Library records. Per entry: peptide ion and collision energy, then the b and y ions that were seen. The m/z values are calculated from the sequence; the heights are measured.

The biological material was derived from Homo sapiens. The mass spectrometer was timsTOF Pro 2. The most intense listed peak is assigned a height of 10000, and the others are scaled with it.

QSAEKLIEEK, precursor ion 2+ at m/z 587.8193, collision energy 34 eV
-----
405.198  8682 [y3]
518.282  10000 [y4]
544.273  6045 [b5]
631.366  4724 [y5]
759.461  6372 [y6]
770.441  6592 [b7]
888.504  4504 [y7]
899.483  4395 [b8]
959.541  1208 [y8]
1028.526  3516 [b9]
1046.573  2197 [y9]
-----

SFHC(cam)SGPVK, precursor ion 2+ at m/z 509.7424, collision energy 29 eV
-----
246.181  5034 [y2]
343.234  6113 [y3]
372.167  4395 [b3]
400.255  6177 [y4]
487.287  6436 [y5]
532.197  2229 [b4]
619.229  2930 [b5]
647.318  3694 [y6]
676.251  8916 [b6]
773.304  3757 [b7]
784.377  10000 [y7]
872.372  5352 [b8]
-----

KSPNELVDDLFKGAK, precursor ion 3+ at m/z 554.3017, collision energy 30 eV
-----
275.171  3840 [y3]
332.213  4136 [y6^2+]
335.182  4895 [b6^2+]
403.266  3418 [y4]
427.230  2913 [b4]
442.230  3628 [b8^2+]
447.240  8018 [y8^2+]
496.774  3672 [y9^2+]
550.335  4683 [y5]
553.316  3459 [y10^2+]
556.273  8311 [b5]
556.285  2996 [b10^2+]
663.419  3164 [y6]
669.357  4263 [b6]
674.859  5063 [y12^2+]
723.385  4641 [y13^2+]
757.896  3923 [b14^2+]
766.901  10000 [y14^2+]
778.446  7256 [y7]
883.452  2025 [b8]
893.473  6626 [y8]
992.541  2700 [y9]
998.479  1898 [b9]
1105.625  1477 [y10]
1111.563  2068 [b10]
1234.668  2573 [y11]
1258.631  2321 [b11]
1348.711  1140 [y12]
-----

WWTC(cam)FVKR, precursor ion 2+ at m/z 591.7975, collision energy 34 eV
-----
303.214  2961 [y2]
373.166  3010 [b2]
402.282  3835 [y3]
474.214  3010 [b3]
549.351  4321 [y4]
634.244  3738 [b4]
709.381  6406 [y5]
810.429  10000 [y6]
996.508  6167 [y7]
-----

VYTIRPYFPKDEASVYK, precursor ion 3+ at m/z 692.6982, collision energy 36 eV
-----
310.176  8149 [y2]
364.187  4888 [b3]
409.245  4592 [y3]
447.248  7480 [b7^2+]
496.277  5259 [y4]
518.769  10000 [y9^2+]
520.782  8223 [b8^2+]
592.303  6372 [y10^2+]
633.356  6445 [b10^2+]
633.372  5928 [b5]
690.869  7925 [b11^2+]
696.356  4888 [y6]
755.390  4741 [b12^2+]
800.412  8223 [y13^2+]
811.383  3408 [y7]
834.425  7705 [b14^2+]
856.954  6890 [y14^2+]
883.959  8887 [b15^2+]
893.488  9258 [b7]
907.478  9331 [y15^2+]
939.478  4666 [y8]
965.491  6963 [b16^2+]
989.009  6001 [y16^2+]
1036.531  4221 [y9]
1040.556  9038 [b8]
1137.609  1630 [b9]
1183.599  815 [y10]
1265.704  4221 [b10]
1380.731  1260 [b11]
-----

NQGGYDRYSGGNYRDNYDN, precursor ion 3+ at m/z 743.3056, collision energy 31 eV
-----
243.109  5288 [b2]
248.088  3018 [y2]
300.130  909 [b3]
357.152  2479 [b4]
411.151  1653 [y3]
477.707  5415 [b8^2+]
521.223  3140 [b9^2+]
525.194  1942 [y4]
635.242  3223 [b6]
637.755  3718 [y11^2+]
716.797  950 [b13^2+]
796.322  1984 [y6]
797.337  868 [y13^2+]
852.362  3843 [b15^2+]
854.851  4092 [y14^2+]
909.383  1901 [b16^2+]
936.383  2686 [y15^2+]
954.406  2231 [b8]
959.385  3472 [y7]
964.893  3347 [y16^2+]
990.915  2438 [b17^2+]
993.404  10000 [y17^2+]
1041.438  2356 [b9]
1048.428  4050 [b18^2+]
1073.428  1901 [y8]
1130.450  1447 [y9]
1187.471  2025 [y10]
1269.524  1942 [b12]
1274.503  372 [y11]
-----

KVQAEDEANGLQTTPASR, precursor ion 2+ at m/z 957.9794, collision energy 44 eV
-----
430.241  4106 [y4]
671.336  10000 [b6]
760.395  8843 [y7]
873.479  5474 [y8]
1485.718  947 [b14]
1559.730  7476 [y15]
1687.788  4316 [y16]
-----

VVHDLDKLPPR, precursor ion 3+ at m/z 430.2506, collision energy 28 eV
-----
369.224  3235 [y3]
482.309  5098 [y4]
545.804  6567 [y9^2+]
610.404  10000 [y5]
679.341  6665 [b6]
725.430  980 [y6]
953.541  4314 [y8]
-----

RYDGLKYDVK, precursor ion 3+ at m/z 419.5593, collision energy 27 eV
-----
246.181  10000 [y2]
262.639  5532 [y4^2+]
320.172  1218 [b2]
326.687  4722 [y5^2+]
361.208  3706 [y3]
411.740  5229 [y7^2+]
435.199  5840 [b3]
448.735  3047 [b7^2+]
492.220  5889 [b4]
506.248  5840 [b8^2+]
524.271  4568 [y4]
555.783  4468 [b9^2+]
605.304  7358 [b5]
652.366  5176 [y5]
733.399  5278 [b6]
822.472  2996 [y7]
896.462  3757 [b7]
1011.489  3198 [b8]
1100.562  2030 [y9]
-----

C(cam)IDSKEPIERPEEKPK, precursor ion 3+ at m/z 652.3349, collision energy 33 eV
-----
274.122  2908 [b2]
372.261  6313 [y3]
389.149  6455 [b3]
604.276  5815 [b5]
611.843  6313 [y10^2+]
676.364  10000 [y11^2+]
727.398  5391 [y6]
733.319  5317 [b6]
740.412  4185 [y12^2+]
783.928  6030 [y13^2+]
792.372  4043 [b13^2+]
841.441  5889 [y14^2+]
856.420  5391 [b14^2+]
1222.679  2554 [y10]
1351.722  3049 [y11]
-----

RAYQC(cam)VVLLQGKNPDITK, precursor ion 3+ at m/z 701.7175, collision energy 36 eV
-----
340.153  5142 [b5^2+]
361.245  3113 [y3]
389.687  4858 [b6^2+]
436.745  3350 [y8^2+]
439.221  2878 [b7^2+]
495.763  3916 [b8^2+]
500.775  4575 [y9^2+]
519.267  5615 [b4]
557.317  9526 [y10^2+]
573.324  4246 [y5]
616.334  4058 [b10^2+]
644.845  3159 [b11^2+]
663.393  4292 [y12^2+]
679.298  2170 [b5]
687.367  4954 [y6]
765.914  2878 [b13^2+]
778.366  4717 [b6]
815.462  3442 [y7]
871.954  3208 [b15^2+]
872.484  4763 [y8]
877.435  10000 [b7]
928.496  2830 [b16^2+]
979.020  4009 [b17^2+]
990.519  2075 [b8]
1000.542  4150 [y9]
1103.603  849 [b9]
1113.626  4717 [y10]
1226.710  2642 [y11]
1231.662  2264 [b10]
1288.683  1556 [b11]
1325.779  424 [y12]
-----

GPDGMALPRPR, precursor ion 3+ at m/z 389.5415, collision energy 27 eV
-----
263.166  7280 [y4^2+]
270.108  4014 [b3]
272.172  6528 [y2]
355.227  6870 [y6^2+]
428.273  4966 [y3]
449.258  10000 [y8^2+]
458.170  5918 [b5]
506.771  5781 [y9^2+]
525.326  6802 [y4]
638.410  4897 [y5]
709.447  2313 [y6]
840.487  3674 [y7]
-----